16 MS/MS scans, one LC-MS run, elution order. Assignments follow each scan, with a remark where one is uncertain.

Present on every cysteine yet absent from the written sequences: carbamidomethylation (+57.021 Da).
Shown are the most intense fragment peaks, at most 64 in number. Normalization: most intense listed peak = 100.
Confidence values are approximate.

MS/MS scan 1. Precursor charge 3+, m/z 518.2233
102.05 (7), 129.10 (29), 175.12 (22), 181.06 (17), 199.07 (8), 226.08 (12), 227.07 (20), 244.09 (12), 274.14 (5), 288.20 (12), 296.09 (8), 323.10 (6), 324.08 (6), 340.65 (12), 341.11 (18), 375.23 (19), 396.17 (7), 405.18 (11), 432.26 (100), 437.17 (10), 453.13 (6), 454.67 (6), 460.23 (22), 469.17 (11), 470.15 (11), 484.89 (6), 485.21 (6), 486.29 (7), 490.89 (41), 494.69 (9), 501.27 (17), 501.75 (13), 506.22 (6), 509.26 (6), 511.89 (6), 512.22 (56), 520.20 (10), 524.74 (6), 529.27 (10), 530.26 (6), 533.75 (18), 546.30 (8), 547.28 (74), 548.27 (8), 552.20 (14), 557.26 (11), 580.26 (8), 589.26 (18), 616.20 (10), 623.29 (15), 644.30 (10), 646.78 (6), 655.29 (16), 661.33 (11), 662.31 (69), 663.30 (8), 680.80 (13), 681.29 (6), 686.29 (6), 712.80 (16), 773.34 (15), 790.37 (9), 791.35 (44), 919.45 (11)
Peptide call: QDNEM(+15.99)KEDN(+0.98)GSIR
Estimated confidence: 0.99
Mods: oxidation on M5 and deamidation on N9; Share of listed intensity explained: 72%
Peaks accounted for: y4 432.26, y5 547.28, y6 662.31, p-H2O+++ 512.22, y7 791.35, y1 175.12, y8++ 460.23, b2-NH3 227.07, y3 375.23, y9++ 533.75, b3-NH3 341.11, y10-H2O++ 589.26, y12++ 712.80, y11++ 655.29, y7-H2O 773.34, y11-CH4SO++ 623.29, b9-H2O++ 552.20, y9-CH4SO++ 501.75, y12-CH4SO++ 680.80, b2 244.09, y2 288.20, b2-H2O 226.08, b4-H2O 469.17, b4-NH3 470.15, y8 919.45, b5-H2O 616.20, y5-H2O 529.27, int M(+15.99)KED 520.20, y6-H2O 644.30, b7-H2O++ 437.17, b8-H2O++ 494.69, immonium E 102.05, y11-NH3++ 646.78, y5-NH3 530.26, y9-H2O++ 524.74, y5++ 274.14

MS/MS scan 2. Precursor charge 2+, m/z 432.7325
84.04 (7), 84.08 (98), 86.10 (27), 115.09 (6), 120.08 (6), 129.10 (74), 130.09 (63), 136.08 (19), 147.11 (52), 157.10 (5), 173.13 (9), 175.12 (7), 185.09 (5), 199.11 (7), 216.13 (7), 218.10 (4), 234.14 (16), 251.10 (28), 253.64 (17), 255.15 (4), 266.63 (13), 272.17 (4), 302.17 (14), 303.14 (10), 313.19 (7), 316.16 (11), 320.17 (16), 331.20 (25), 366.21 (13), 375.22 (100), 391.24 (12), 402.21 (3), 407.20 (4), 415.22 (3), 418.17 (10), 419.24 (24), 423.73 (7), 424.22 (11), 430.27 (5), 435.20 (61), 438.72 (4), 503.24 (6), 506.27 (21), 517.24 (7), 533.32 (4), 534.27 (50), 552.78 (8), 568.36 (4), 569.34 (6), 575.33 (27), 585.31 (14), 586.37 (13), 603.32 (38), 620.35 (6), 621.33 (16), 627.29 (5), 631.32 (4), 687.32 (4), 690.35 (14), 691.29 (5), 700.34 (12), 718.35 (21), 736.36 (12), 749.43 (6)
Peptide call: N(+0.98)YRVPSK
Estimated confidence: 0.99
Mods: deamidation on N1; Share of listed intensity explained: 77%
Peaks accounted for: y6++ 375.22, immonium K-NH3 84.08, y1-H2O 129.10, y1-NH3 130.09, b3 435.20, y1 147.11, b4 534.27, a5 603.32, a2 251.10, y3 331.20, int YRV 419.24, b6 718.35, a4 506.27, immonium Y 136.08, y2 234.14, int YR 320.17, a6 690.35, y6-H2O++ 366.21, y5 586.37, b6-H2O 700.34, b5++ 316.16, p-NH3++ 424.22, b3-NH3 418.17, y2-H2O 216.13, y3-H2O 313.19, b4-NH3 517.24, p-H2O++ 423.73, y6 749.43, y5-NH3 569.34, y4 430.27, int PS 185.09, int PS-CO 157.10, b5 631.32, y5-H2O 568.36, a3 407.20

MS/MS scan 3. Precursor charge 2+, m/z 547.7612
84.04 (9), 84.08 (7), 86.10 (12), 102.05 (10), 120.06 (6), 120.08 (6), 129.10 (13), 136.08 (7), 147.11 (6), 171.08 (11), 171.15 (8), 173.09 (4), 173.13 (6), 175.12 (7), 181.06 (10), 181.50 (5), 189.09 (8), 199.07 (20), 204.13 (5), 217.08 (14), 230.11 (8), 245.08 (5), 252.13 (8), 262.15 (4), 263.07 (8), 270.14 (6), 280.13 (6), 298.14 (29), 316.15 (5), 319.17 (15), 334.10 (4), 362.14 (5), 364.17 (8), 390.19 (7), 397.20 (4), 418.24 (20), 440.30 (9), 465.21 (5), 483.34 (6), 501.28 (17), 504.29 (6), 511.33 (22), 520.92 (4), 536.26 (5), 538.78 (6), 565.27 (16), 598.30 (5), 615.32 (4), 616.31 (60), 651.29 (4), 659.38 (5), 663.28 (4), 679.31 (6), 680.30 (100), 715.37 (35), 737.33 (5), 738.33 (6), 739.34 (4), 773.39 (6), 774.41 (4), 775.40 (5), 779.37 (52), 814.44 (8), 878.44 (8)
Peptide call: ESVVN(+0.98)M(+15.99)VGSR
Estimated confidence: 0.99
Mods: deamidation on N5 and oxidation on M6; Share of listed intensity explained: 64%
Peaks accounted for: y6 680.30, y6-CH4SO 616.31, y7 779.37, y7-CH4SO 715.37, b3-H2O 298.14, b2-H2O 199.07, y4 418.24, y5-CH4SO 501.28, y5 565.27, y3 319.17, b2 217.08, a1 102.05, immonium E-H2O 84.04, y8 878.44, int N(+0.98)M(+15.99) 263.07, y8-CH4SO 814.44, a2 189.09, y1 175.12, y7++ 390.19, b3 316.15, int VN(+0.98)M(+15.99) 362.14, y2 262.15, b4-H2O 397.20, y6-NH3 663.28

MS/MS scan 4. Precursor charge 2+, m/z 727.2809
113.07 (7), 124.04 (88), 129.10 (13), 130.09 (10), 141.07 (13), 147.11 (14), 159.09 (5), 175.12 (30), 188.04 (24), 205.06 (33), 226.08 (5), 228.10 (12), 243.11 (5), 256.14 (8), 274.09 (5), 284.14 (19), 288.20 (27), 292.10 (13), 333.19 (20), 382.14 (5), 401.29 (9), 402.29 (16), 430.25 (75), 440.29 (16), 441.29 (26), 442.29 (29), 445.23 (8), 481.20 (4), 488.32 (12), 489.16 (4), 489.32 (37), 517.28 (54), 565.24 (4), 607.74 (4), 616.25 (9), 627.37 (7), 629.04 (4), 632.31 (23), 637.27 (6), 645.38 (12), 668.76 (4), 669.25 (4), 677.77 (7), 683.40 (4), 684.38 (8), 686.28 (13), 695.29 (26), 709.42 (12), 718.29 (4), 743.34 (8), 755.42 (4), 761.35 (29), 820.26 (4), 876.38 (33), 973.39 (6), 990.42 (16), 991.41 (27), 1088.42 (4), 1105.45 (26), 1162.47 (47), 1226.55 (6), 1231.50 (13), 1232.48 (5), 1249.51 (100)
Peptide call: GM(+15.99)SGN(+0.98)NDEDSPWK
Estimated confidence: 0.70
Other candidates: GM(+15.99)SGNN(+0.98)DEDSPWK 0.30
Same sequence; the site is what is uncertain.
Peaks accounted for (best match): y11 1249.51, y3 430.25, y4 517.28, y10 1162.47, b2 205.06, y7 876.38, y6 761.35, p-CH4SO++ 695.29, y9 1105.45, y5 632.31, y2 333.19, int PW 284.14, y8 990.42, y1 147.11, y11-H2O 1231.50, b3 292.10, b2-CH4SO 141.07, y1-H2O 129.10, b3-CH4SO 228.10, y1-NH3 130.09, y11-H2O++ 616.25, y6-H2O 743.34, int PW-CO 256.14, y8-NH3 973.39, b3-H2O 274.09, y11-NH3 1232.48, immonium W 159.09, y9-NH3 1088.42, p-H2O++ 718.29

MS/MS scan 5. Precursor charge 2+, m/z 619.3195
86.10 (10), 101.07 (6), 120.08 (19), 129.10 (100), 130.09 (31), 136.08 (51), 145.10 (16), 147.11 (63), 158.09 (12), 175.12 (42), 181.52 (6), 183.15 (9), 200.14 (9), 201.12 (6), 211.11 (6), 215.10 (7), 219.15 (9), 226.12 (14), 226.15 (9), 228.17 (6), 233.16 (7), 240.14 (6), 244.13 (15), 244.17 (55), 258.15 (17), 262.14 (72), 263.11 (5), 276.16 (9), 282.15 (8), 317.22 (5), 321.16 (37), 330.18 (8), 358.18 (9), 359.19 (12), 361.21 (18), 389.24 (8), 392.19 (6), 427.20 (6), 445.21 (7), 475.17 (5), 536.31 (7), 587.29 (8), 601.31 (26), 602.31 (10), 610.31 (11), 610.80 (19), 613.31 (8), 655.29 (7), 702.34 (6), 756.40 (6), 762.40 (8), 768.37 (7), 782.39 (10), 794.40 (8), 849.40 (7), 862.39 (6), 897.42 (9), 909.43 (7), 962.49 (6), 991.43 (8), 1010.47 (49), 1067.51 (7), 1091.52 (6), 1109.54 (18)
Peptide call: KVTDEQ(+0.98)FLEK
Estimated confidence: 0.98
Mods: deamidation on Q6; Share of listed intensity explained: 41%
Peaks accounted for: y1-H2O 129.10, y1 147.11, y8 1010.47, y1-NH3 130.09, p-NH3++ 610.80, immonium F 120.08, y9 1109.54, y2-H2O 258.15, p-H2O++ 610.31, immonium L/I 86.10, y2 276.16, y6 794.40, y3 389.24, y7 909.43, y4 536.31, b7 849.40, b8 962.49, b9 1091.52, b2 228.17, b6 702.34, int TDEQ(+0.98) 475.17

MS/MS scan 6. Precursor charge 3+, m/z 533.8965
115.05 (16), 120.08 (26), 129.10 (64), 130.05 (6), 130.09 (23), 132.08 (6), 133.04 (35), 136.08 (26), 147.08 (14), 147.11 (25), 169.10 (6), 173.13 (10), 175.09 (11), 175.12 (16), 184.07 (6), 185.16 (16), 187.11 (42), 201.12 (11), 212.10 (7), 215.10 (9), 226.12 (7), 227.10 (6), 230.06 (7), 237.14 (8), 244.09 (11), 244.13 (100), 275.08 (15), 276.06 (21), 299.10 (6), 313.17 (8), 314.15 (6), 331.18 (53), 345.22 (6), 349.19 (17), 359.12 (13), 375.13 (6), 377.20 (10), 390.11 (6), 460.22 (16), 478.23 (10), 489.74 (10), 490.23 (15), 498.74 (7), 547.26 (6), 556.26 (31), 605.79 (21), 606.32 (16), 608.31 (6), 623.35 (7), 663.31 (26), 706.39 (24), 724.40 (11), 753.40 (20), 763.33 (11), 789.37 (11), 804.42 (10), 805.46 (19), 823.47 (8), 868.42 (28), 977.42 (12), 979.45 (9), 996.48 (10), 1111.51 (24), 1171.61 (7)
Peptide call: GGCDVDQDFKEW(+15.99)K
Estimated confidence: 0.90
Mods: oxidation on W12; Share of listed intensity explained: 53%
Peaks accounted for: y1-H2O 129.10, y2-H2O 331.18, immonium C(cam) 133.04, y8++ 556.26, y6 868.42, immonium F 120.08, y10++ 663.31, y1 147.11, y8 1111.51, y1-NH3 130.09, y9++ 605.79, y5 753.40, y2 349.19, b2 115.05, y4 606.32, y3-H2O 460.22, b3 275.08, y7-NH3++ 490.23, int DQD 359.12, y3 478.23, y5++ 377.20, y7 996.48, y7-H2O++ 489.74, y7-NH3 979.45, y7++ 498.74, b4 390.11, y8-H2O++ 547.26, int CDV 375.13

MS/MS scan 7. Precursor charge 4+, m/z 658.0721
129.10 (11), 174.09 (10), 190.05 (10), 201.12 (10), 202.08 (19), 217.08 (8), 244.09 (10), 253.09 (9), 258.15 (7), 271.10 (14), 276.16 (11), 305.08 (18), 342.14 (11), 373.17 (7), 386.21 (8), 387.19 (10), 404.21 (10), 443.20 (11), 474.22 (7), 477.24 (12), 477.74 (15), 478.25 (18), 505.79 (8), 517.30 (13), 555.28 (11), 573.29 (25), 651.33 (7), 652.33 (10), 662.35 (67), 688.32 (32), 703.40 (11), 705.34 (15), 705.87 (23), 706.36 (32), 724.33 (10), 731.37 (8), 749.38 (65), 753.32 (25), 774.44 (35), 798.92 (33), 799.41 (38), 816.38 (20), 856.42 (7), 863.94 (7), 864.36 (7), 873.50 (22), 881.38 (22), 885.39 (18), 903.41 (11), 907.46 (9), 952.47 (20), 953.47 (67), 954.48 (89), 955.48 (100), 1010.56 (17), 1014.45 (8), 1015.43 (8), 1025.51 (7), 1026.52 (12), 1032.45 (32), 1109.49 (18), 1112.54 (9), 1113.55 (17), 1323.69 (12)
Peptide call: KDETVDQSEVSSPSEHVASVIQEK via the M+1 peak
Estimated confidence: 0.99
Mods: none; Share of listed intensity explained: 52%
Peaks accounted for: y12++ 662.35, y14++ 749.38, y15++ isotope 799.41, y7 774.44, y15++ 798.92, b9 1032.45, b6 688.32, y13++ isotope 706.36, b5 573.29, y13++ 705.87, y8 873.50, b7 816.38, b8-H2O 885.39, y9 1010.56, y4 517.30, y12 1323.69, b8-H2O++ 443.20, b8 903.41, y6 703.40, y2 276.16, b5-H2O 555.28, y1-H2O 129.10, y3 404.21, y3-NH3 387.19, int TV 201.12, int DQ 244.09, int SE 217.08, y3-H2O 386.21, b9-H2O 1014.45, y9++ 505.79, b9-NH3 1015.43, b3 373.17, y2-H2O 258.15, b4 474.22

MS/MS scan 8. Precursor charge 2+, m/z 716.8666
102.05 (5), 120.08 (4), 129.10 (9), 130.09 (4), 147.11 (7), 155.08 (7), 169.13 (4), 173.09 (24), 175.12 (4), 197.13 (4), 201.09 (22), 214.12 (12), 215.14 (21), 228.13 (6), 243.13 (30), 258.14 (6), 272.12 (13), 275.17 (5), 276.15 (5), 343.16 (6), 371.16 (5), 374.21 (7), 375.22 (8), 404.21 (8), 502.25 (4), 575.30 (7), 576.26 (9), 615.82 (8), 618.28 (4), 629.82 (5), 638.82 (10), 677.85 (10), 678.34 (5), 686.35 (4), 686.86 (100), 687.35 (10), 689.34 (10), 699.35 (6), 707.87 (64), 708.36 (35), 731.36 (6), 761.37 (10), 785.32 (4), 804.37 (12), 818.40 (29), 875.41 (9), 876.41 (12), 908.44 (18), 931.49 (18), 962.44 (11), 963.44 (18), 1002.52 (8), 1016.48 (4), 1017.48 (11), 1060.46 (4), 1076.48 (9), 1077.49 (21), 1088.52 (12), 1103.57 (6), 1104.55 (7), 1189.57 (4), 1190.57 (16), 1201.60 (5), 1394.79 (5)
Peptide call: ISETAISLQ(+0.98)DGAAR
Estimated confidence: 0.90
Mods: deamidation on Q9; Share of listed intensity explained: 24%
Peaks accounted for: p-H2O++ 707.87, p-NH3++ 708.36, y8 818.40, y9 931.49, y10 1002.52, y4 374.21, y11 1103.57, y7 731.36, immonium E 102.05, y1 175.12, y6 618.28, b5 502.25

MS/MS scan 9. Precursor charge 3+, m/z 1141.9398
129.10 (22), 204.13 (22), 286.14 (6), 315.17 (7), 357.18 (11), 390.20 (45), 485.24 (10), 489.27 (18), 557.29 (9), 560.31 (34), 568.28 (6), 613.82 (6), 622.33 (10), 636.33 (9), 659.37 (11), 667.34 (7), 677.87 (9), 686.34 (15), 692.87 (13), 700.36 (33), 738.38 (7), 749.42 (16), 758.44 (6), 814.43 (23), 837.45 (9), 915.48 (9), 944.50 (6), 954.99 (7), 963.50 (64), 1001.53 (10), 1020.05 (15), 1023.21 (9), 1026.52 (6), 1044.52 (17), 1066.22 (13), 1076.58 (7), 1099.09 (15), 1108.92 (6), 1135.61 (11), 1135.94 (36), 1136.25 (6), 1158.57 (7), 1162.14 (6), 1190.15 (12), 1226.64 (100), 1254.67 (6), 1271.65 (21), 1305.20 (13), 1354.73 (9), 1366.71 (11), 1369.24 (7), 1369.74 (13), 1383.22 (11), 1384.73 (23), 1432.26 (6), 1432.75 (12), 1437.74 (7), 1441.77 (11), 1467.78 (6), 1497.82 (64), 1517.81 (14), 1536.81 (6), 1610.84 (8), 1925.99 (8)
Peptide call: VKEAEEKTEGGILLPSTAQSKPQGGEVVAVGEGK via the M+1 peak
Estimated confidence: 0.99
Mods: none; Share of listed intensity explained: 85%
Peaks accounted for: y13 1226.64, b14 1497.82, y20++ 963.50, y4 390.20, p-NH3+++ 1135.94, y6 560.31, b7 814.43, b13 1384.73, y1-H2O 129.10, y2 204.13, b12 1271.65, y5 489.27, b9 1044.52, b14++ 749.42, b21++ 1099.09, b6 686.34, y21++ 1020.05, y28++ isotope 1369.74, y27++ 1305.20, b13++ 692.87, y25++ 1190.15, b28++ isotope 1432.75, y15 1441.77, int EGGI 357.18, y7 659.37, p-H2O+++ 1135.61, b13-H2O 1366.71, int PSTAQ 485.24, y11 1001.53, b8 915.48, b5 557.29, y14 1354.73, b12++ 636.33, y14++ 677.87, y20 1925.99, y22++ 1076.58, b11 1158.57, y20-NH3++ 954.99, y3-H2O 315.17, y28++ 1369.24, y26++ 1254.67, int PQGGEV 568.28, int PST 286.14, y13++ 613.82, b9-H2O 1026.52, y10 944.50, y8 758.44, b31-H2O++ 1536.81, b29++ 1467.78, b28++ 1432.26

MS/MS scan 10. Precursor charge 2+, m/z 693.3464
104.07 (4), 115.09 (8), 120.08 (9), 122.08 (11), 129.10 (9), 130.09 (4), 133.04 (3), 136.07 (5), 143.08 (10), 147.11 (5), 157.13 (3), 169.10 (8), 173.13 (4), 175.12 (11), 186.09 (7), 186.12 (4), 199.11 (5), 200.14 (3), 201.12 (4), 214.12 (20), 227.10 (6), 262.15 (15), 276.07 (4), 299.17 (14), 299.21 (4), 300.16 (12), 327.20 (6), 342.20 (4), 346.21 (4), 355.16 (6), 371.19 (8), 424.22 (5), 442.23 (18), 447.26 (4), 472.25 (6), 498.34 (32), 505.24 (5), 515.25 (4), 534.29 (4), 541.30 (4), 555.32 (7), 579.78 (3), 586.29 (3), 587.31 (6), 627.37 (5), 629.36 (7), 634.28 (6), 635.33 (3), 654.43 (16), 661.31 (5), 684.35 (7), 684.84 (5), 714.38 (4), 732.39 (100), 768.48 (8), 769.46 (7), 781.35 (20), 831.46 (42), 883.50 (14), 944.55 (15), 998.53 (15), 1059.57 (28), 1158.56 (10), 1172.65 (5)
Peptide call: AGVCDNN(+0.98)GVPIIR
Estimated confidence: 0.80
Other candidates: AGVCDN(+0.98)NGVPIIR 0.15
Same sequence; the site is what is uncertain.
Peaks accounted for (best match): y4 498.34, y6 654.43, y9 998.53, y8 883.50, y1 175.12, y10 1158.56, y7 769.46, p-NH3++ 684.84, a3 200.14, y10++ 579.78, immonium C(cam) 133.04

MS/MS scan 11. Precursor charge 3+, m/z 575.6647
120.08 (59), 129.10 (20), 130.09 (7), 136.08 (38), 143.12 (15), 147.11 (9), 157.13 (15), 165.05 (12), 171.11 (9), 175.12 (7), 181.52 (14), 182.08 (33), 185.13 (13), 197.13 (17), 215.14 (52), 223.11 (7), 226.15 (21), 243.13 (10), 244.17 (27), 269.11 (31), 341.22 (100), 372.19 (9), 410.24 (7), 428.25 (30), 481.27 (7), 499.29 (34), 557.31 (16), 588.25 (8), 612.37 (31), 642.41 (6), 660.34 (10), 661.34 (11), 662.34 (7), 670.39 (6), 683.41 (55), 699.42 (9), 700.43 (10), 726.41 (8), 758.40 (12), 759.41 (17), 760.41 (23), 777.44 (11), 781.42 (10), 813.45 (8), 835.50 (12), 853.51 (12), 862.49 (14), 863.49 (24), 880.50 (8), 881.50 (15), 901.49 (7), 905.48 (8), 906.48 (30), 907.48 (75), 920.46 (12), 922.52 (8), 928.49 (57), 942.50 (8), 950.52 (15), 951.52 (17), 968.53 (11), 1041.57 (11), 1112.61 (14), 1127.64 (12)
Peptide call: VANSPKPSFLAIASPPK via the M+1 peak
Estimated confidence: 0.99
Mods: none; Share of listed intensity explained: 49%
Peaks accounted for: y3 341.22, immonium F 120.08, b9 928.49, y7 683.41, y5 499.29, y6 612.37, y4 428.25, y2 244.17, y2-H2O 226.15, y1-H2O 129.10, int PKPSF 557.31, a2 143.12, int LA-CO 157.13, b11 1112.61, p++ 862.49, int LA 185.13, y11 1127.64, y15++ 777.44, b10 1041.57, b8 781.42, b2 171.11, b4 372.19, y1 147.11, y1-NH3 130.09, y4-H2O 410.24

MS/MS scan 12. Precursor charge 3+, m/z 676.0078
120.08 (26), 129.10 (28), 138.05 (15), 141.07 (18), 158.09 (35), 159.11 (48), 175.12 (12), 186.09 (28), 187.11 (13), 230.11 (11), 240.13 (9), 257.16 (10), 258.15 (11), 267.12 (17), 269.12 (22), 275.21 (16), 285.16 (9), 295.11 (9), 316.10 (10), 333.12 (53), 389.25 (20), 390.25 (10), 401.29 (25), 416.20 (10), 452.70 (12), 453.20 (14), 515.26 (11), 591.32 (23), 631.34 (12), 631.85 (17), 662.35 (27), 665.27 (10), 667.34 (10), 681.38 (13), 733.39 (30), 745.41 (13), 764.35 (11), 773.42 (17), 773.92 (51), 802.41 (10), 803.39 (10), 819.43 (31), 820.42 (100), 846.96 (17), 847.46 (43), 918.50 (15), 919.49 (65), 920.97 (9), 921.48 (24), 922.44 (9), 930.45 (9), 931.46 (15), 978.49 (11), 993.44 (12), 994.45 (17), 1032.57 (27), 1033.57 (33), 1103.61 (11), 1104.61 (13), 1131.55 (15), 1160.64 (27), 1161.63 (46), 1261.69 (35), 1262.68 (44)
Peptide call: SANLRCYTKEGIEQDLK via the M+1 peak
Estimated confidence: 0.25
Peaks accounted for: y13++ 820.42, y10 isotope 1161.63, y10 1160.64, y11++ 662.35, b2-H2O 141.07, y8 931.46, y6 745.41

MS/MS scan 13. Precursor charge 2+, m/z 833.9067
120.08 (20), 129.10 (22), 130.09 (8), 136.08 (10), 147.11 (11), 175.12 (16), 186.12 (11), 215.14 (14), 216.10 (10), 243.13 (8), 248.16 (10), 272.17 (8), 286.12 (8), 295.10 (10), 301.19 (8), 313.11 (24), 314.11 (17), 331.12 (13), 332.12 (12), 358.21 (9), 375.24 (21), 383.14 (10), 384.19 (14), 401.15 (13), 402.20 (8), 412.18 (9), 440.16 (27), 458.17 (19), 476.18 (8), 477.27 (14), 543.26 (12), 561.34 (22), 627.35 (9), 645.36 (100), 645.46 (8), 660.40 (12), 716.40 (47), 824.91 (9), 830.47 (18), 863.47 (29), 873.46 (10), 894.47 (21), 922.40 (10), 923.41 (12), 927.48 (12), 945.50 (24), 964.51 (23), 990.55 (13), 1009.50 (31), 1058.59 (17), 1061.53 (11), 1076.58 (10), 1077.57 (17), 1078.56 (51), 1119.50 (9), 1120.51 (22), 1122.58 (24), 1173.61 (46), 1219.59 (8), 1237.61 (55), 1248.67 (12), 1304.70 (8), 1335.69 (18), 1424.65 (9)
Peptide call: EW(+15.99)SGINTFAPATQTK
Estimated confidence: 0.75
Peaks accounted for: y6 645.36, y10 1078.56, y7 716.40, y11-H2O 1173.61, y8 863.47, y9 964.51, y1-H2O 129.10, immonium F 120.08, b4-H2O 458.17, y13 1335.69, b2-H2O 314.11, y4 477.27, b3-H2O 401.15, b2 332.12, y12 1248.67, y10-NH3 1061.53, y1 147.11, y2 248.16, int NT 216.10, b10 1119.50, y3-H2O 358.21, y6-H2O 627.35, p-H2O++ 824.91, int ATQT 402.20, b4 476.18, y1-NH3 130.09

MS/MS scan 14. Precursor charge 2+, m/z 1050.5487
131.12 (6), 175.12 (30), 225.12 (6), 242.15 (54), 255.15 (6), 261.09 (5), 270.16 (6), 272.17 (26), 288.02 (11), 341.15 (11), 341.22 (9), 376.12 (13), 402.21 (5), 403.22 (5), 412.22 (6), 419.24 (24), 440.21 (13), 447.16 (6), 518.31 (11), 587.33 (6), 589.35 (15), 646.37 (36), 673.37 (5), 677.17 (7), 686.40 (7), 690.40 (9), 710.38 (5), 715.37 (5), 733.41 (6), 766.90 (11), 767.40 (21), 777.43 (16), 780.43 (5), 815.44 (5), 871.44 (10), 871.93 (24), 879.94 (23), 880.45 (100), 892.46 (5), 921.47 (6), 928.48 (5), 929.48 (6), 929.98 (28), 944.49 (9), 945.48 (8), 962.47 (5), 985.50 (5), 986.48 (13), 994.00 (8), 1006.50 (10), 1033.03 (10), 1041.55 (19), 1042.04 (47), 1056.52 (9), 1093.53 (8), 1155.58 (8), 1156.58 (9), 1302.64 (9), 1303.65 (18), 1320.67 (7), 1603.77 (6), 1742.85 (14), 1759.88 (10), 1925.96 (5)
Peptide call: LQVPENVFVEEENQLRR via the M+1 peak
Estimated confidence: 0.95
Mods: none; Share of listed intensity explained: 47%
Peaks accounted for: y14++ isotope 880.45, b2 242.15, y1 175.12, y15++ isotope 929.98, y14++ 879.94, y12++ isotope 767.40, p-NH3++ 1041.55, y10-NH3 isotope 1303.65, int VPEN 440.21, y12++ 766.90, int PEN 341.15, y14-NH3++ 871.44, y8-NH3 1056.52, y10-NH3 1302.64, y7 944.49, b3 341.22, y5 686.40, b2-NH3 225.12, y15++ 929.48, y6 815.44, b7 780.43

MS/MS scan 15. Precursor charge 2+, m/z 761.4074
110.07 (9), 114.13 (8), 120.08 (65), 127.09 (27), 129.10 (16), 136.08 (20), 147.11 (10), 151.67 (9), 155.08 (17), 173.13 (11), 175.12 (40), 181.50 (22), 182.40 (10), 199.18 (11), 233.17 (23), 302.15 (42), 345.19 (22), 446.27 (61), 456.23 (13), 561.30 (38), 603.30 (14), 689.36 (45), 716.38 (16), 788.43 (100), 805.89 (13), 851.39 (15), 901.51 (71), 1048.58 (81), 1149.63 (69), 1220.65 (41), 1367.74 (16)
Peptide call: GPFATFIVQN(+0.98)GTLR
Estimated confidence: 0.99
Mods: deamidation on N10; Share of listed intensity explained: 79%
Peaks accounted for: y7 788.43, y9 1048.58, y8 901.51, y10 1149.63, immonium F 120.08, y4 446.27, y6 689.36, b3 302.15, y11 1220.65, y1 175.12, y5 561.30, a2 127.09, b2 155.08, b7-H2O 716.38, y12 1367.74, b6-H2O 603.30, b5-H2O 456.23

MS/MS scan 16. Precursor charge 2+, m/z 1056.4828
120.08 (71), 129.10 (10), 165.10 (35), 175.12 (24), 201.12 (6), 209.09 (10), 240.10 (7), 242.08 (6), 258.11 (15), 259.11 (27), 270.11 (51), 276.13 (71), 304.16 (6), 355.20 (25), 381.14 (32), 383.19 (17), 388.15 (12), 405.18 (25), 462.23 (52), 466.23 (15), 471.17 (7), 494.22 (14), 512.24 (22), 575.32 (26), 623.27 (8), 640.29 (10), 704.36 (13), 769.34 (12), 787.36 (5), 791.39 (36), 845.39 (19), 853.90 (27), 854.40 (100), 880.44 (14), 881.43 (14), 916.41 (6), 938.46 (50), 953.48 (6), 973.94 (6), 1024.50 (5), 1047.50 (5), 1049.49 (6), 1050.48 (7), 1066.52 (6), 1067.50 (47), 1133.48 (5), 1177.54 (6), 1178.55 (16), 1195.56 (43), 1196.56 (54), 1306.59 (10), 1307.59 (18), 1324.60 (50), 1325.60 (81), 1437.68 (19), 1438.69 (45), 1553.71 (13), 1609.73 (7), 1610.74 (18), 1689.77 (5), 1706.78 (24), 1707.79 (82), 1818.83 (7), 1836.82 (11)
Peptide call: FQEPGDIEQEFSEIGTER via the M+1 peak
Estimated confidence: 0.99
Mods: none; Share of listed intensity explained: 75%
Peaks accounted for: y15++ isotope 854.40, y11 isotope 1325.60, b2 276.13, immonium F 120.08, y10 isotope 1196.56, y4 462.23, int PGD 270.11, y8 938.46, y11 1324.60, y9 1067.50, y12 isotope 1438.69, y10 1195.56, y7 791.39, b2-NH3 259.11, y15++ 853.90, y5 575.32, b3 405.18, y1 175.12, int PGDIE 512.24, y15-NH3++ 845.39, y12 1437.68, y11-H2O isotope 1307.59, y14 isotope 1610.74, int PGDI 383.19, y10-H2O isotope 1178.55, int QE 258.11, y6 704.36, b3-NH3 388.15, int PGDIEQ 640.29, y11-H2O 1306.59, y14 1609.73, y9-H2O isotope 1050.48, int QE-H2O 240.10, y9-H2O 1049.49, b8 916.41, y17-NH3++ 973.94, y10-H2O 1177.54, y2 304.16, b7 787.36, y15-NH3 1689.77

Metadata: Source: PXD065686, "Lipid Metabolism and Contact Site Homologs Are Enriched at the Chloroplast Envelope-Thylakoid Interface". Taxon: Lathyrus oleraceus. Experimental condition: material: chloroplast membrane fraction; extract: sucrose gradient membrane fraction, in-gel tryptic digest. Digestion of the proteins employed trypsin. Measured on Orbitrap Eclipse.